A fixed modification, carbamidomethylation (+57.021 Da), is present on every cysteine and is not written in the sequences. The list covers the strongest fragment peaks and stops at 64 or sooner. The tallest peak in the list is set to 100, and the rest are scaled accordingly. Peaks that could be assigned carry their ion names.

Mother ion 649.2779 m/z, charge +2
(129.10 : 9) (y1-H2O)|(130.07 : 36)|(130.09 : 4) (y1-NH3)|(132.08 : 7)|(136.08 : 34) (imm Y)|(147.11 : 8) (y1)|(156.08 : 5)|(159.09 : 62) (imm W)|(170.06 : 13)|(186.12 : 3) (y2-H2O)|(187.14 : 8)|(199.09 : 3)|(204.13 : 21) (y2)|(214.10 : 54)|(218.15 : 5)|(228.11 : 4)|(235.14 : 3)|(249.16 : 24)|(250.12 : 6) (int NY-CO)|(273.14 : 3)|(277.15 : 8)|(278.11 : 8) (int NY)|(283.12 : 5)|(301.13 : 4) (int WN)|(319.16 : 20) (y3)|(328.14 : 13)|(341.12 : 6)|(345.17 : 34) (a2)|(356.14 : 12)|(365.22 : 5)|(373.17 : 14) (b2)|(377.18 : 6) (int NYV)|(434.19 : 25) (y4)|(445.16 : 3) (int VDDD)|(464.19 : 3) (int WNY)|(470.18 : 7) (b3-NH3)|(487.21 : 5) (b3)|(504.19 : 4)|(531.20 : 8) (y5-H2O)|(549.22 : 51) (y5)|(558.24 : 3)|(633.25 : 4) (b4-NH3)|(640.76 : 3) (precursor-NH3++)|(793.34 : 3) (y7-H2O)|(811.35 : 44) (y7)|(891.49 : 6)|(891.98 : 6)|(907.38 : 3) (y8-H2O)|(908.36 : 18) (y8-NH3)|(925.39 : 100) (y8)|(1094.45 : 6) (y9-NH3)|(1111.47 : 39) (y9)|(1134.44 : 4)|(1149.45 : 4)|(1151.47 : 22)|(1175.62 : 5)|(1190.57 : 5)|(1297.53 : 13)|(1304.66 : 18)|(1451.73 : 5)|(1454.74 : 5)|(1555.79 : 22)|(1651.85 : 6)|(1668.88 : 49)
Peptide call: WWNYVDDDGK - very strong
Chemical formula: C60H76N14O19; Calculated monoisotopic mass: 1296.5411 Da; Precursor mass error: +0.1 ppm; Bonds covered: 8 of 9; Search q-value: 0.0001; Stretches of unproven order: Y4-V5

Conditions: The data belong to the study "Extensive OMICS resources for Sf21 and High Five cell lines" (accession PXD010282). Species listed for the study: Spodoptera frugiperda and Trichoplusia ni. Sample conditions: strain: High Five; material: cells; extract: tryptic peptides, high pH reversed-phase prefractionated; method: MaxQuant Andromeda peak list, HCD FTMS. Proteins were proteolysed with trypsin. The software merged each recognised isotope cluster into one peak at charge 1.